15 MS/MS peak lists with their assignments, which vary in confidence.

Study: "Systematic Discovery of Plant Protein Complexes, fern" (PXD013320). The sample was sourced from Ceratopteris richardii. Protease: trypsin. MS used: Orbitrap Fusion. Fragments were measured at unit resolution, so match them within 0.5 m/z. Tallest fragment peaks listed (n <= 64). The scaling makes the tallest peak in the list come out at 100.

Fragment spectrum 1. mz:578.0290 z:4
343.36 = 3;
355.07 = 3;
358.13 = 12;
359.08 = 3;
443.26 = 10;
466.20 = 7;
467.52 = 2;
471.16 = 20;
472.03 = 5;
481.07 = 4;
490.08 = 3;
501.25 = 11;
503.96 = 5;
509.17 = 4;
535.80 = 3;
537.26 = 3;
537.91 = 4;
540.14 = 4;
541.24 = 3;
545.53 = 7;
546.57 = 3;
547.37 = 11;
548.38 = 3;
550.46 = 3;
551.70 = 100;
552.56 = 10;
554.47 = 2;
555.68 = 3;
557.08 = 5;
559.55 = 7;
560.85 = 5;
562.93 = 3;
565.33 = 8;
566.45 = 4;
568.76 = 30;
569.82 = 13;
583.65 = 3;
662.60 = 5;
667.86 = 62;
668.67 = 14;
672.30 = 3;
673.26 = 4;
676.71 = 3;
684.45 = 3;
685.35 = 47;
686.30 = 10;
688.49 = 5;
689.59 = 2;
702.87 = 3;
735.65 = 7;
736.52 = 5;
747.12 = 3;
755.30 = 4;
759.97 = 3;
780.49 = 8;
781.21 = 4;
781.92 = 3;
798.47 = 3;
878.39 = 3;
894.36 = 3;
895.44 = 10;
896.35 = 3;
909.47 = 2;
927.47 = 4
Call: unknown

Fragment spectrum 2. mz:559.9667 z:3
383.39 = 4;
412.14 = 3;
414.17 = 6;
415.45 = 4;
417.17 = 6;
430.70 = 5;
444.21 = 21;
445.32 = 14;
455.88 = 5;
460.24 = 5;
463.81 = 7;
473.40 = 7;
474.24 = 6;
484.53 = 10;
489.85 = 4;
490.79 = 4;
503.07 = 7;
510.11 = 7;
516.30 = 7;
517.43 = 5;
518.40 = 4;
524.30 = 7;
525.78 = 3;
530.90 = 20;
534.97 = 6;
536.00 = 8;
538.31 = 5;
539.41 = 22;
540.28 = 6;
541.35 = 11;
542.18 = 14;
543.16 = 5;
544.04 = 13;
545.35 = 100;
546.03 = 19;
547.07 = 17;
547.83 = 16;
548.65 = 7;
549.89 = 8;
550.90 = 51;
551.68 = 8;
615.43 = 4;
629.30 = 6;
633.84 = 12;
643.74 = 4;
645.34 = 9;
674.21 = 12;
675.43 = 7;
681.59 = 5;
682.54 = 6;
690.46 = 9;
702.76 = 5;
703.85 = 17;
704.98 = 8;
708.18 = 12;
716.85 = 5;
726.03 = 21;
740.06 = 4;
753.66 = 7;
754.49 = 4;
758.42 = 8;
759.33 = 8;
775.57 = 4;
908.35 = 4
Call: none found

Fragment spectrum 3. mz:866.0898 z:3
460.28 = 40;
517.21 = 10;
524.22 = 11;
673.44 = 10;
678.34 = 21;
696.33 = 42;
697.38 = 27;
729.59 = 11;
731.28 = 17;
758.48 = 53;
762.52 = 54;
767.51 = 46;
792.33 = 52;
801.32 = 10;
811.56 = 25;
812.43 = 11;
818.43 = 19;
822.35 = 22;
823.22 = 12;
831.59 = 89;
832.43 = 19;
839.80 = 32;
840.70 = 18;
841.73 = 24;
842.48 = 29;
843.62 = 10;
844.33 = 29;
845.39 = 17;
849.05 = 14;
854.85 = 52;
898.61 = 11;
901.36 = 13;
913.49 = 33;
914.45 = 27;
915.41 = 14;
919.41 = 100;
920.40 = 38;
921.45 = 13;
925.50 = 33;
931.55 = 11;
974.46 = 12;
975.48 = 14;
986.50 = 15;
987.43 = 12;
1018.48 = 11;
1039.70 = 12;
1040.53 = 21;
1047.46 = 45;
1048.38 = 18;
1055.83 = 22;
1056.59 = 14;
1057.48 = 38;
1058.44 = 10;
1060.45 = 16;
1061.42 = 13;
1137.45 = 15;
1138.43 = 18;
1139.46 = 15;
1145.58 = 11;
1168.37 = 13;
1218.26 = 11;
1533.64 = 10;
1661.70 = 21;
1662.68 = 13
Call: no reliable match

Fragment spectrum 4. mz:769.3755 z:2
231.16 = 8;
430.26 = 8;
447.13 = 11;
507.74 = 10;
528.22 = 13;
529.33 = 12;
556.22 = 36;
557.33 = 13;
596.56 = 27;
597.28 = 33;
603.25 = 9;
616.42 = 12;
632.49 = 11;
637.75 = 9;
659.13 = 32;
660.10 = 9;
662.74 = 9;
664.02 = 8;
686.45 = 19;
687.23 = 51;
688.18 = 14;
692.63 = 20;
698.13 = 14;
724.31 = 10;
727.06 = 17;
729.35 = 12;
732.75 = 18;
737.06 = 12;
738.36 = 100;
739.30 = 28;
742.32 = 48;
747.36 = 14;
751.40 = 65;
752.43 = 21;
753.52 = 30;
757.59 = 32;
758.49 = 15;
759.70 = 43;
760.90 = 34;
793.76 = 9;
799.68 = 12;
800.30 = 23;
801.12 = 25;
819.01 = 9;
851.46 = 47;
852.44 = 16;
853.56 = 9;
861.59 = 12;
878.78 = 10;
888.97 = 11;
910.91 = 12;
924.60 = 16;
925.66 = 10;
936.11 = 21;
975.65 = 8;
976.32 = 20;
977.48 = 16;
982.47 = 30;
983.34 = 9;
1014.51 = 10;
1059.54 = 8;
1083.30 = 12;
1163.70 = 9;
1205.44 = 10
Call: (-17.03)-QYAPIMLPMDTFK
Probability: 0.55
Close rivals: n/a
Marked peaks:
mz,ion
528.22,a5
556.22,b5
557.33,b5 13C
597.28,y10++
632.49,y11++
687.23,b6
688.18,b6 13C
738.36,y6
739.30,y6 13C
800.30,b7
851.46,y7
852.44,y7 13C
982.47,y8
983.34,y8 13C

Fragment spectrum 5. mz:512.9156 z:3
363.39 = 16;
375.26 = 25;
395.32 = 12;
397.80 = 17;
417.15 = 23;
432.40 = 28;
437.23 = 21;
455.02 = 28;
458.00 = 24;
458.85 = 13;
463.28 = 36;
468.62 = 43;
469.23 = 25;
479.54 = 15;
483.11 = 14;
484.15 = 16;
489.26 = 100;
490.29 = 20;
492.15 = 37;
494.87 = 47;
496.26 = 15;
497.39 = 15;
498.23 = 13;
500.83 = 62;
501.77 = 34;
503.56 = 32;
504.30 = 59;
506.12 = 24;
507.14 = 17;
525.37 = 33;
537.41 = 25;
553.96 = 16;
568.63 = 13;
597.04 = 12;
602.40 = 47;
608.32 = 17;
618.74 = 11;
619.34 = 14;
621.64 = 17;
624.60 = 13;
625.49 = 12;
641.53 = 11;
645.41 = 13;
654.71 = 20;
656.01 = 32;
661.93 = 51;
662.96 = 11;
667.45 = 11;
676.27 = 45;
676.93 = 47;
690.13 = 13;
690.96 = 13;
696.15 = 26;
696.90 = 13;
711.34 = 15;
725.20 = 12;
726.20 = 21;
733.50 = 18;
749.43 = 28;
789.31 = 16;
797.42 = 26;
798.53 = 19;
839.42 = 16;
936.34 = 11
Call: unassigned

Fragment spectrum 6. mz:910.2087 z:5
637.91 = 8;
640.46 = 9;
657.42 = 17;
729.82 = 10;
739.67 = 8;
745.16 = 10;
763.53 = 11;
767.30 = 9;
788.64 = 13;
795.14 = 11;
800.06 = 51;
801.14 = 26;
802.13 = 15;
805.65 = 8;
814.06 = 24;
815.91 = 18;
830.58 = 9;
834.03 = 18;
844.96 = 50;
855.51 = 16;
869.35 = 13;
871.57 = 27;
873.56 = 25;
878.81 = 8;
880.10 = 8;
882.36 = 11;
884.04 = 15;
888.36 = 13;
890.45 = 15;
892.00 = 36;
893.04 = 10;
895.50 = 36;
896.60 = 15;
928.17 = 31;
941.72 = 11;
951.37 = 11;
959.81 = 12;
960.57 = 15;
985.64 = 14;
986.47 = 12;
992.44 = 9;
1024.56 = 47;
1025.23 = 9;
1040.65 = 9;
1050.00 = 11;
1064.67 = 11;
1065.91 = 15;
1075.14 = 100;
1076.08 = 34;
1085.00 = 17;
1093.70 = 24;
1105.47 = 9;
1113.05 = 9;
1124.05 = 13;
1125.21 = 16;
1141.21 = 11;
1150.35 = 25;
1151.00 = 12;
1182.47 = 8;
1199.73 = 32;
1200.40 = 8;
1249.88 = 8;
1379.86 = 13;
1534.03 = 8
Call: no confident match

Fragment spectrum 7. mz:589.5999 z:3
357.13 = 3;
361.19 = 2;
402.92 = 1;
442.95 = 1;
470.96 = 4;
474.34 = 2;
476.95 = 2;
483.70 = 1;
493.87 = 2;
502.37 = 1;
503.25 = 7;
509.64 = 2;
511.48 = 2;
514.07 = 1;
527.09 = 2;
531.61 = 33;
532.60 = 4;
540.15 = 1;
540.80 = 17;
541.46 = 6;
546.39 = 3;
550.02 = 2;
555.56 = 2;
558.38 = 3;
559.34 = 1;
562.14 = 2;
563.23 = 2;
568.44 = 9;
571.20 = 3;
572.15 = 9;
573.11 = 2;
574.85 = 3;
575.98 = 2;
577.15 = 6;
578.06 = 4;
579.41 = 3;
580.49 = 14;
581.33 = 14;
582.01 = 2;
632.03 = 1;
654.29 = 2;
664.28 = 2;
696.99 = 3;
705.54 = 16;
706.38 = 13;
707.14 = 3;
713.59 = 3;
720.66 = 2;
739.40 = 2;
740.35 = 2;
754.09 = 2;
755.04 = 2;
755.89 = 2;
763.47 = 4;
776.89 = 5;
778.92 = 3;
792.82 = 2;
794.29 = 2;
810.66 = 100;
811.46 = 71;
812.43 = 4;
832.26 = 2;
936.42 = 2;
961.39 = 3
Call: unidentified

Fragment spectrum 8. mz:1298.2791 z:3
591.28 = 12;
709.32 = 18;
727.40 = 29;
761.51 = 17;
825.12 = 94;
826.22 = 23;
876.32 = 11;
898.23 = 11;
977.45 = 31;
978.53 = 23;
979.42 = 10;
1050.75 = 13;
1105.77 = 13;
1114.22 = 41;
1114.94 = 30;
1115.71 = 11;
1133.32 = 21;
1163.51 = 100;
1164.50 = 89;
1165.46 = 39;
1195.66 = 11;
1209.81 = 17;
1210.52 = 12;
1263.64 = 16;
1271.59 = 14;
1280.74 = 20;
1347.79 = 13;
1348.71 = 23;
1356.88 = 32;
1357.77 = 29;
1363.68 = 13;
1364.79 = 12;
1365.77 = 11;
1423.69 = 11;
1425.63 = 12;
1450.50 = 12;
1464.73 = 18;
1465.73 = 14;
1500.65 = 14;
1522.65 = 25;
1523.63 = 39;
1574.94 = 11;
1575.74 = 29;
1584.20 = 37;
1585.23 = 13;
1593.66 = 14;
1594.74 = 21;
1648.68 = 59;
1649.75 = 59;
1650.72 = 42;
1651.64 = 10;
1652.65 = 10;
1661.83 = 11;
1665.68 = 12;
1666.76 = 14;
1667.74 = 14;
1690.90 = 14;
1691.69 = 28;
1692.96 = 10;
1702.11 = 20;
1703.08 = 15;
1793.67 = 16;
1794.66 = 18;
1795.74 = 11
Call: unidentified

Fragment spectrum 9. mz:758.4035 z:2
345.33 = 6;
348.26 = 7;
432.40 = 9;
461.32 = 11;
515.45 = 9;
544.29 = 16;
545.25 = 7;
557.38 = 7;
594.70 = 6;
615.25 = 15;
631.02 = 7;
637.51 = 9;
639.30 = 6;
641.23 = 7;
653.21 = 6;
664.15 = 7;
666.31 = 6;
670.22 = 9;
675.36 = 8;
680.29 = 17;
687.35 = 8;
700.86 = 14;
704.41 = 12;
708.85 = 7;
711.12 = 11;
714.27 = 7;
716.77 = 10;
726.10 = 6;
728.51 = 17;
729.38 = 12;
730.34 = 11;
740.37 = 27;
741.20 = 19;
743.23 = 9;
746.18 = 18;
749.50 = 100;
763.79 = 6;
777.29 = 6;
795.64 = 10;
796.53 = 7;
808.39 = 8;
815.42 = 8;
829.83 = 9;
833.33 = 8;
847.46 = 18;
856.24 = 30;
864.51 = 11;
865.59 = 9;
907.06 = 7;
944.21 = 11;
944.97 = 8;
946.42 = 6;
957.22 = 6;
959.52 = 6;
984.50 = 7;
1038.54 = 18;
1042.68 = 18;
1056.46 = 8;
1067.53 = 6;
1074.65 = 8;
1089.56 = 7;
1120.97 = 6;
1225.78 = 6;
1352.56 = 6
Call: none found

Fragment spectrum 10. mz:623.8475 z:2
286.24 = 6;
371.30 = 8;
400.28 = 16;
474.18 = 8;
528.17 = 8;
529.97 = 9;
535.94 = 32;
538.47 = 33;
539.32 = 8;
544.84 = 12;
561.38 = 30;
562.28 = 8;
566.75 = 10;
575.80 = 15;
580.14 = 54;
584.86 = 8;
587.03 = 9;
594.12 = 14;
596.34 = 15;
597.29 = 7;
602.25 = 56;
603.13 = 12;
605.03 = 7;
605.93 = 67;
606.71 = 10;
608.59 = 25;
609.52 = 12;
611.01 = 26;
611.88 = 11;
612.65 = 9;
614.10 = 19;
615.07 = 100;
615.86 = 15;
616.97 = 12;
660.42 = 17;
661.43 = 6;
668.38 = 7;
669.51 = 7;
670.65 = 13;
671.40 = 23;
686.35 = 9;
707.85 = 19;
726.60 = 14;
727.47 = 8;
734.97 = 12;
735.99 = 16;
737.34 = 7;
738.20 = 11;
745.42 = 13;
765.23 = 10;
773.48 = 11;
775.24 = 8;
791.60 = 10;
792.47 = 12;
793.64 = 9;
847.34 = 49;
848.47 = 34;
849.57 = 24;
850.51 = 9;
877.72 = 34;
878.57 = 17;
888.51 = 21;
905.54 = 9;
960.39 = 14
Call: ASTVDLVSVVEK
Probability: 0.70
Close rivals: n/a
Marked peaks:
mz,ion
474.18,b5 or y4
544.84,y10++
561.38,y5
562.28,y5 13C
615.07,precursor-H2O++
660.42,y6
661.43,y6 13C
668.38,b7-H2O
686.35,b7
773.48,y7 or b8
888.51,y8

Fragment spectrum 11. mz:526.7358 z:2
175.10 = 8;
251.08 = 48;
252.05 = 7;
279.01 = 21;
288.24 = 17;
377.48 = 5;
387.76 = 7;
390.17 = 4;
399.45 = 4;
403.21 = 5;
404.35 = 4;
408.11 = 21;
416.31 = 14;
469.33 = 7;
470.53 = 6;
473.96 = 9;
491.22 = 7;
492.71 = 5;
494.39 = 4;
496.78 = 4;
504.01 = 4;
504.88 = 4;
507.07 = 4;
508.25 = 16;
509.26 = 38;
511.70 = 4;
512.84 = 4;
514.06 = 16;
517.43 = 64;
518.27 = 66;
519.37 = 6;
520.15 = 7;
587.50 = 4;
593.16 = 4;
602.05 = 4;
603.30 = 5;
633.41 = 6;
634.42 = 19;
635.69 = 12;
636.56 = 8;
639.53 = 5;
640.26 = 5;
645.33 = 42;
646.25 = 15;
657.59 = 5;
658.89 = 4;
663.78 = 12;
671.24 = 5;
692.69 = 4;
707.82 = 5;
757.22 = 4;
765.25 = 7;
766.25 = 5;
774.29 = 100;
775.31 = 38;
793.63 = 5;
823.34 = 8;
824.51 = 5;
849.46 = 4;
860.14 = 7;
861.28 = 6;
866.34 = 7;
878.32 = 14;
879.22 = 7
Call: DYEDNQLR
Probability: 0.85
Close rivals: n/a
Marked peaks:
mz,ion
175.10,y1
251.08,a2
279.01,b2
288.24,y2
390.17,b3-H2O
408.11,b3
416.31,y3
517.43,precursor-H2O++
645.33,y5
646.25,y5 13C
765.25,b6
766.25,b6 13C
774.29,y6
775.31,y6 13C
878.32,b7
879.22,b7 13C

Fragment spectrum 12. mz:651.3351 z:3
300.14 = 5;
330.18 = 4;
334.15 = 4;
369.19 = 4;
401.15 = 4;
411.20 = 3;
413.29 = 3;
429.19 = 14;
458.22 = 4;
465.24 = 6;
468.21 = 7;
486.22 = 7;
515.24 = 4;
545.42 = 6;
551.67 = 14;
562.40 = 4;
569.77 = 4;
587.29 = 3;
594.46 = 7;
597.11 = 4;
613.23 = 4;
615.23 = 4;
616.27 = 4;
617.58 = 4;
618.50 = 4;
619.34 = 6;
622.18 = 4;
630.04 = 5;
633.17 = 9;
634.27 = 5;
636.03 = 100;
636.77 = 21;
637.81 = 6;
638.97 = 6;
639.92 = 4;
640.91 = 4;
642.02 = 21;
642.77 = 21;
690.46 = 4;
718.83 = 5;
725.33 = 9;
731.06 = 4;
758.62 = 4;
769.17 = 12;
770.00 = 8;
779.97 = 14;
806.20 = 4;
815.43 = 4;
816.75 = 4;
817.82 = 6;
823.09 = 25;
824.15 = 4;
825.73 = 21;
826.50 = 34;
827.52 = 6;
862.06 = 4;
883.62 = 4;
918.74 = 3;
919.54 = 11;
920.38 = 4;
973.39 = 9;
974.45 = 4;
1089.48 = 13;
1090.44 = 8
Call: not identified

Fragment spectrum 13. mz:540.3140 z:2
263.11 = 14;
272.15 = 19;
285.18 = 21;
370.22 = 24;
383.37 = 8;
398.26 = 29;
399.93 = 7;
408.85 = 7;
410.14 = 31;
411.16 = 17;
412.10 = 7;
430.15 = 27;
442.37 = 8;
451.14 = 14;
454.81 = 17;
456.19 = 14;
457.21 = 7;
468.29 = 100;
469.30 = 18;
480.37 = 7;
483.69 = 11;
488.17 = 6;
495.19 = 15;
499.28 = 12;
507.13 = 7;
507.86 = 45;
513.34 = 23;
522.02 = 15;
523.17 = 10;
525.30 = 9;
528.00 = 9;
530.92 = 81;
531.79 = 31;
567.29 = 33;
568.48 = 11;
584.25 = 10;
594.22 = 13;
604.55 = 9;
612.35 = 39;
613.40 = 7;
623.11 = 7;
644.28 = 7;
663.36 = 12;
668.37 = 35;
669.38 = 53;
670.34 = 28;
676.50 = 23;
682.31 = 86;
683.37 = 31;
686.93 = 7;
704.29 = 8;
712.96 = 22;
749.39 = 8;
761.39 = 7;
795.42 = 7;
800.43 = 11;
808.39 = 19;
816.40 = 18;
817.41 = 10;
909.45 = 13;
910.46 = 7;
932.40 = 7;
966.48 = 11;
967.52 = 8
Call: LEAPRTPAPK
Probability: 0.35
Close rivals: n/a
Marked peaks:
mz,ion
411.16,b4
513.34,y5
530.92,precursor-H2O++
567.29,b5
568.48,b5 13C
668.37,b6
669.38,y6
670.34,y6 13C
749.39,y7-NH3
966.48,y9
967.52,y9 13C

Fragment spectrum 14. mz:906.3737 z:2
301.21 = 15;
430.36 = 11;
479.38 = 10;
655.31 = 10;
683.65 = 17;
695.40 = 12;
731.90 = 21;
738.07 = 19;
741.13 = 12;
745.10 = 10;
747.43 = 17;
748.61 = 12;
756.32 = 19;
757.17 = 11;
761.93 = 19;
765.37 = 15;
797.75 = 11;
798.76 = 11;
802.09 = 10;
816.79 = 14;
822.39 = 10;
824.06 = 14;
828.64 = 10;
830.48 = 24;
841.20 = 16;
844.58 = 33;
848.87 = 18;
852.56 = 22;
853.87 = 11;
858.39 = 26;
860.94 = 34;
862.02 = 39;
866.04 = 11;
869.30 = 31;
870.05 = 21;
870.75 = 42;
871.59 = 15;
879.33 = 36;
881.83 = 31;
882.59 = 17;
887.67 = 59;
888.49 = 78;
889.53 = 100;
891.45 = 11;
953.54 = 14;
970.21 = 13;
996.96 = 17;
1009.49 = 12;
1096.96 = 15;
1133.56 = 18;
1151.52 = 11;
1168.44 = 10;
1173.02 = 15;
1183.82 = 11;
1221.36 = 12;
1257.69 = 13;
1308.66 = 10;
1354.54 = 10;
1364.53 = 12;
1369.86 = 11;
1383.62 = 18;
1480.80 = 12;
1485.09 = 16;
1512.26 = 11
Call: none found

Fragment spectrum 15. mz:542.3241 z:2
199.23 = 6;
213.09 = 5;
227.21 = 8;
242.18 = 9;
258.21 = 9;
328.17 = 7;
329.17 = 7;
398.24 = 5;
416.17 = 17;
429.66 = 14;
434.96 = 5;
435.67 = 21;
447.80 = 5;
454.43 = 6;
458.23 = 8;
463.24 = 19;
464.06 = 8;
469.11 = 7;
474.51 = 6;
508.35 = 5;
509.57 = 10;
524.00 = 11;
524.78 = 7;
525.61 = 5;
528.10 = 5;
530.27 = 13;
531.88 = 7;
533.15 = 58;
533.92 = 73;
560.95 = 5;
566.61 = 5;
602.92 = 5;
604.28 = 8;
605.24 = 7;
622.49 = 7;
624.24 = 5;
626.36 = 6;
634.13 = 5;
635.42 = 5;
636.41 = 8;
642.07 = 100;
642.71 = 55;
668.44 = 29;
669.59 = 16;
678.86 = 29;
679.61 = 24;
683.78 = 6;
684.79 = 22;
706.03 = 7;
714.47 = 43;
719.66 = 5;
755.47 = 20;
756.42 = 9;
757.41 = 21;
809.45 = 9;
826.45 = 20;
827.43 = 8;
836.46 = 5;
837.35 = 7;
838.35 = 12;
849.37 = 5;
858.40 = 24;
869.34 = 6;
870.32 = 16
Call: no reliable match